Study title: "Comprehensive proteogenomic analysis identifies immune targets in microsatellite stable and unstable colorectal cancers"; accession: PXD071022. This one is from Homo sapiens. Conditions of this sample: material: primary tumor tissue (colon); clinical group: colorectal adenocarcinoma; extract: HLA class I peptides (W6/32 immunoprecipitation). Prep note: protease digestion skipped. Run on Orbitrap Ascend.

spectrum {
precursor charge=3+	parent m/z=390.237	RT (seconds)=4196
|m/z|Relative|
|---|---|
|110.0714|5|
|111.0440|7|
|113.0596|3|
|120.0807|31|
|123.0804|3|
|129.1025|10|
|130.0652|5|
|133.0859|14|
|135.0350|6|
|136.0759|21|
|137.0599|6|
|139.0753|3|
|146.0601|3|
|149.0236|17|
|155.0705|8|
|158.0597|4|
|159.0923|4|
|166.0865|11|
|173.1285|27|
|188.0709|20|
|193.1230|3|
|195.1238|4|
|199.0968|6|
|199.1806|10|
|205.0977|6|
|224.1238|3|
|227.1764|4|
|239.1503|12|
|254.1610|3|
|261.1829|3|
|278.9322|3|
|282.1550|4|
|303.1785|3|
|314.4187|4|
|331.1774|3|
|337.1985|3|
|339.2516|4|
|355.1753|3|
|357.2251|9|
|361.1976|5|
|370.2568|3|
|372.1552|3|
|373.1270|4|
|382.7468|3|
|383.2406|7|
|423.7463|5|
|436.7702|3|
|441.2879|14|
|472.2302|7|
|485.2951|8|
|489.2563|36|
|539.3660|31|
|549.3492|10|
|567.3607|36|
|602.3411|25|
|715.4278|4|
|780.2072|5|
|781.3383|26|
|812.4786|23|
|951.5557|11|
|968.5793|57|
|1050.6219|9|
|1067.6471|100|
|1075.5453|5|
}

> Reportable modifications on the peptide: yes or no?
Nope.

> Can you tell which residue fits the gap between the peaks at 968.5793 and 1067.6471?
Between the peaks lies a gap of 99.0678, matching valine (V), for which the residue mass is 99.0684.

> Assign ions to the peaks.
205.10 -> y1 +W; 361.20 -> y2 +R; 489.26 -> y3 +Q; 602.34 -> y4 +L; 715.43 -> y5 +L; 812.48 -> y6 +P; 968.58 -> y7 +R; 1067.65 -> y8 +V; 357.23 -> b3 +TVR; 567.36 -> b5 +PL; 472.23 -> y3-NH3; 951.56 -> y7-NH3; 1050.62 -> y8-NH3; 549.35 -> b5-H2O; 173.13 -> a2; 539.37 -> a5; 199.18 -> internal LL-CO; 227.18 -> internal LL; 254.16 -> internal RP; 159.09 -> immonium W

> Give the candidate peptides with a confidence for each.
TVRPLLQRW
Confidence: almost certain, 99%
Other candidates: none found

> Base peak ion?
m/z 1067.6471 represents y8, namely the last 8 residues (VRPLLQRW), charge 1+.

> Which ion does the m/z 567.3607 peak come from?
The peak at m/z 567.3607 comes from b5, that is, the first 5 residues (TVRPL), charge 1+.

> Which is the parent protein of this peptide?
E3 ubiquitin-protein ligase UBR1 (UBR1, Q8IWV7), residues 1560 to 1568.

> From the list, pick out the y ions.
y1, y2, y3, y4, y5, y6, y7 and y8.